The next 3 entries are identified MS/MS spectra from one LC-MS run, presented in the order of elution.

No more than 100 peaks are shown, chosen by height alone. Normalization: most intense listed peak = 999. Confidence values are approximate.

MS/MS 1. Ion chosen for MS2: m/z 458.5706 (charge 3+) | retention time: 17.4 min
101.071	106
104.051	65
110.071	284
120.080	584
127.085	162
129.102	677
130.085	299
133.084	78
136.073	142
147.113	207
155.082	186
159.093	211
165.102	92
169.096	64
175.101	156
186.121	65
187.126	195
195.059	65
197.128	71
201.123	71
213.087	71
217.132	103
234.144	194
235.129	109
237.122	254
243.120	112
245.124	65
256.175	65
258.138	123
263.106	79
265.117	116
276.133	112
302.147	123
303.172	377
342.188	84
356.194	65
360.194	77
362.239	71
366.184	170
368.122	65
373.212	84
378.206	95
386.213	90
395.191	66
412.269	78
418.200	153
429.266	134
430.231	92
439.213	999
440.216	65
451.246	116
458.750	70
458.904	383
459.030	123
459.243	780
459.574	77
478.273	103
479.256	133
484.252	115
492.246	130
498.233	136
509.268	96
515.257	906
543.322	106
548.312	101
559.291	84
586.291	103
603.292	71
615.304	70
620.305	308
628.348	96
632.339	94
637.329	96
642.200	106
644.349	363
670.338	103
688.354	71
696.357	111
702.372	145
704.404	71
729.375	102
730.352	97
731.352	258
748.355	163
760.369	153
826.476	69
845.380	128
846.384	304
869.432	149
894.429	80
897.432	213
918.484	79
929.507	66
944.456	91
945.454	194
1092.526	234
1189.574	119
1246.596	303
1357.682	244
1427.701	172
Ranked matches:
* KGPFVDDHLMSK | high
Fragment matches: 104.05 (imm(M)), 110.07 (imm(H)), 120.08 (imm(F)), 129.10 (y1-H2O), 130.09 (y1-NH3), 133.08 (b3-H2O^2), 147.11 (y1), 169.10 (b2-NH3), 186.12 (b2), 234.14 (y2), 478.27 (y4), 644.35 (b6), 730.35 (y6), 845.38 (y7), 944.46 (y8)

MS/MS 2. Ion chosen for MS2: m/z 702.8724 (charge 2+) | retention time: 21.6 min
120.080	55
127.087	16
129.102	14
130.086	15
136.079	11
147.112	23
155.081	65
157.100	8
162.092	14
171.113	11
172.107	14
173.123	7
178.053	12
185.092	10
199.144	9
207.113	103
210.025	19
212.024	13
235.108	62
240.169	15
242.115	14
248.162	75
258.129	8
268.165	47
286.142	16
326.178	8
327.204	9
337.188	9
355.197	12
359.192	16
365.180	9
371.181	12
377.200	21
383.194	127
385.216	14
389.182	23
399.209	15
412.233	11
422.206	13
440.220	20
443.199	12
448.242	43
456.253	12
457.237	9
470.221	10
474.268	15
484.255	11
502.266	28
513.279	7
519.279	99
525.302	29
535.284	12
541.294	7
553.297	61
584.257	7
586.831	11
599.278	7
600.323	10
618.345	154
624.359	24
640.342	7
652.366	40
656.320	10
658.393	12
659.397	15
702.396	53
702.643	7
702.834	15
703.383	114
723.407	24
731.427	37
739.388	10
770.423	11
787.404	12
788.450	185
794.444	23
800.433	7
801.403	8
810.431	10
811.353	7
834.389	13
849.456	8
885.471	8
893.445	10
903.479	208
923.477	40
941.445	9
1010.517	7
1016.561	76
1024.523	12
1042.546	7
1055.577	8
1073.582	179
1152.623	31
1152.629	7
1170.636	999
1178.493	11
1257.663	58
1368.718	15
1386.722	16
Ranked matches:
* FSPGLDGIVAAETK | very high
Fragment matches: 120.08 (imm(F)), 127.09 (int(PG-CO)), 129.10 (y1-H2O), 130.09 (y1-NH3), 147.11 (y1), 155.08 (int(PG)), 171.11 (int(GL)), 185.09 (int(SP)), 207.11 (a2), 235.11 (b2), 242.12 (int(SPG)), 248.16 (y2), 268.17 (int(PGL)), 355.20 (int(SPGL)), 359.19 (y3-H2O), 377.20 (y3), 383.19 (int(PGLD)), 389.18 (b4), 448.24 (y4), 474.27 (a5), 484.26 (b5-H2O), 502.27 (b5), 519.28 (y5), 553.30 (int(PGLDGI)), 599.28 (b6-H2O), 618.35 (y6), 731.43 (y7), 787.40 (b8), 788.45 (y8), 885.47 (y9-H2O), 903.48 (y9), 1010.52 (b11-H2O), 1016.56 (y10), 1055.58 (y11-H2O), 1073.58 (y11), 1152.62 (y12-H2O), 1170.64 (y12), 1257.66 (y13)

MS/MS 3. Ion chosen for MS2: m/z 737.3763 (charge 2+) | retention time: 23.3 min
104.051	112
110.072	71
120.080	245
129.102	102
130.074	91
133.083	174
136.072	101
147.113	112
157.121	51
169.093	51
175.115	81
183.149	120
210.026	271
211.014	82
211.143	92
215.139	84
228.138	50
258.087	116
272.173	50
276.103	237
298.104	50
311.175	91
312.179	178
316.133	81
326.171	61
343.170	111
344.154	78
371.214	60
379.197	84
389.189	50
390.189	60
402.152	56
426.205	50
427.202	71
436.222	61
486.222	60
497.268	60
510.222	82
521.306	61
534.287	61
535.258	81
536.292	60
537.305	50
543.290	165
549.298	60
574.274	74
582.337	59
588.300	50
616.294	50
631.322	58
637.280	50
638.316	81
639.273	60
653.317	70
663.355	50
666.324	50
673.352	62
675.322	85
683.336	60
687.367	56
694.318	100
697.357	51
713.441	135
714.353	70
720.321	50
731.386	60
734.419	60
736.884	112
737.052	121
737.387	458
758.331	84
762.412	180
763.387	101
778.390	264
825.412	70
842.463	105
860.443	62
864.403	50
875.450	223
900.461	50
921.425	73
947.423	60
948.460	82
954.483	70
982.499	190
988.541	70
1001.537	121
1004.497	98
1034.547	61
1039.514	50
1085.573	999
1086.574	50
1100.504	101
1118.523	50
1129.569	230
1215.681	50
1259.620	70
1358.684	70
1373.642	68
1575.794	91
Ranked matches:
* GSMLPLSLTFDHR | very high
Fragment matches: 104.05 (imm(M)), 110.07 (imm(H)), 120.08 (imm(F)), 258.09 (b3-H2O), 276.10 (b3), 312.18 (y2), 389.19 (b4), 427.20 (y3), 534.29 (y9-H2O^2), 543.29 (y9^2), 574.27 (y4), 675.32 (y5), 875.45 (y7), 1085.57 (y9), 1086.57 (y9 iso1)

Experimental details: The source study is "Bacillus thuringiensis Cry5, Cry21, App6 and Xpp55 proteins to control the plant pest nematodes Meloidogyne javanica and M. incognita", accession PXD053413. organism=Bacillus thuringiensis. Enzyme used for proteolysis: trypsin. Analysis was carried out on TripleTOF 6600.